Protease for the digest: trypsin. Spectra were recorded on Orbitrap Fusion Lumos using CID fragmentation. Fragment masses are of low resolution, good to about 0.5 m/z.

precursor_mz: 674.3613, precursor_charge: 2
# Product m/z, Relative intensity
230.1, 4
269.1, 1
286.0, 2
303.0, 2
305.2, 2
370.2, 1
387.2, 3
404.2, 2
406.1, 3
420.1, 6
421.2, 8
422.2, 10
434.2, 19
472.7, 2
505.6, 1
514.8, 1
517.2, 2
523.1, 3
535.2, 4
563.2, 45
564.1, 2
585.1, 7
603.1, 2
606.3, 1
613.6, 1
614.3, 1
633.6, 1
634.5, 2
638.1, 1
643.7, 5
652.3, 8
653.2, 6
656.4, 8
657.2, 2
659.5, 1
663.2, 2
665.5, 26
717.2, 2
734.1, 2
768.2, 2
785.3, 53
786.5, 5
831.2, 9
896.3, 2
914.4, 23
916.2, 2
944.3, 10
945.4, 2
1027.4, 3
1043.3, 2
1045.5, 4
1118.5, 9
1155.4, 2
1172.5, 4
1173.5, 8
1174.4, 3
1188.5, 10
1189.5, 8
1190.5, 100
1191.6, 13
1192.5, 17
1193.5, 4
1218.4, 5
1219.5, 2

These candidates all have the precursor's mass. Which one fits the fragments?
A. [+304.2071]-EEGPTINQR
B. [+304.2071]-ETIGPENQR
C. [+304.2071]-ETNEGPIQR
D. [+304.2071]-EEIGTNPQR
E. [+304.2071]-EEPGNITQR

E. Number of matched b and y ions: 8 for A, 7 for B, 7 for C, 7 for D and 12 for E.

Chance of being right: 0.99
Fragment matches: 286.0 [y2-17]; 303.0 [y2]; 387.2 [y3-17]; 404.2 [y3]; 406.1 [a1]; 434.2 [b1]; 517.2 [y4]; 535.2 [a2]; 563.2 [b2]; 564.1 [b2 13C]; 665.5 [precursor-18^2]; 717.2 [b4]; 768.2 [y7-17]; 785.3 [y7]; 786.5 [y7 13C]; 831.2 [b5]; 896.3 [y8-18]; 914.4 [y8]; 944.3 [b6]; 945.4 [b6 13C]; 1027.4 [b7-18]; 1045.5 [b7]; 1155.4 [b8-18]; 1173.5 [b8]; 1174.4 [b8 13C]